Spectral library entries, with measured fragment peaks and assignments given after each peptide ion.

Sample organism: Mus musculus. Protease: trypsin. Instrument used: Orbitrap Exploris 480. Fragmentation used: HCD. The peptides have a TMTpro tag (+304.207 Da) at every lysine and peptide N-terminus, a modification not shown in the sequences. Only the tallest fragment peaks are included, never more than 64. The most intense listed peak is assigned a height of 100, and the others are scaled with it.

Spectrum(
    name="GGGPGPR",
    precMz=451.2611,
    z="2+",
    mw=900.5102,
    m_z=np.array([140.081, 158.092, 173.149, 175.118, 212.138, 226.635, 230.169, 232.176, 233.179, 255.144, 272.171, 305.213, 312.165, 312.903, 354.897, 354.920, 366.211, 372.907, 387.216, 390.886, 390.917, 409.218, 416.839, 416.866, 419.255, 423.233, 426.244, 430.949, 432.861, 434.291, 448.226, 448.281, 449.214, 452.879, 466.239, 476.277, 483.265, 523.259, 540.287, 577.979, 589.311, 602.357, 630.350, 654.327, 672.351, 684.354, 686.363, 705.376, 712.342, 723.351, 724.352, 726.364, 727.364, 728.363, 729.369, 739.381, 740.379, 741.378, 744.389, 745.391, 746.396, 772.385, 773.385, 775.393]),
    i=np.array([4, 4, 2, 8, 6, 35, 14, 2, 7, 16, 4, 6, 5, 3, 2, 2, 5, 100, 2, 2, 8, 20, 3, 2, 4, 2, 7, 2, 3, 4, 2, 3, 2, 4, 9, 26, 2, 3, 2, 2, 3, 3, 23, 5, 6, 3, 4, 2, 2, 5, 6, 2, 7, 9, 14, 10, 30, 34, 43, 57, 74, 3, 6, 4]),
    label=["", "y1-NH3", "", "y1", "", "", "", "", "", "y2-NH3", "y2", "intact tag", "y3-NH3", "", "", "", "", "", "", "", "", "y4-NH3", "", "", "b2", "", "y4", "", "", "", "", "a3", "", "", "y5-NH3", "b3", "y5", "y6-NH3", "y6", "", "", "a5", "b5", "", "", "", "", "", "", "", "", "", "", "", "", "", "", "", "", "", "", "", "", ""]
)
Probability: 99%

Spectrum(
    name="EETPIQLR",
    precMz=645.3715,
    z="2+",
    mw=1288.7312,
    m_z=np.array([154.081, 158.092, 166.903, 175.118, 183.148, 197.913, 211.698, 226.631, 226.639, 233.179, 242.149, 259.175, 265.268, 288.202, 289.551, 294.955, 323.670, 339.201, 349.615, 371.126, 381.222, 382.206, 399.233, 406.260, 416.261, 434.257, 437.548, 475.948, 504.662, 507.970, 532.832, 563.298, 566.362, 592.343, 595.994, 609.369, 623.856, 626.395, 664.345, 683.417, 691.248, 727.443, 812.462, 814.675, 838.474, 856.485, 874.480, 931.221, 1002.545, 1003.539, 1057.560, 1084.573, 1085.571, 1111.570, 1121.179, 1127.600, 1128.599, 1129.598, 1135.616, 1156.597, 1157.595, 1159.600, 1179.770, 1329.524]),
    i=np.array([3, 8, 3, 29, 5, 3, 3, 64, 37, 3, 4, 3, 3, 5, 3, 3, 3, 13, 3, 3, 6, 4, 7, 3, 5, 5, 3, 3, 3, 3, 6, 9, 4, 3, 3, 13, 3, 10, 28, 7, 3, 25, 5, 4, 4, 13, 9, 3, 3, 5, 8, 6, 11, 18, 3, 24, 91, 100, 9, 5, 6, 5, 3, 3]),
    label=["", "y1-NH3", "", "y1", "", "", "", "", "", "", "", "", "", "y2", "", "", "", "PIQ internal", "", "", "", "", "y3-NH3", "a1", "y3", "b1", "", "", "", "", "", "b2", "", "", "", "y5-NH3", "", "y5", "b3", "", "", "y6", "", "", "y7-H2O", "y7", "b5", "", "b6", "", "", "", "", "", "", "", "", "", "", "", "", "", "", ""]
)
Probability: 99%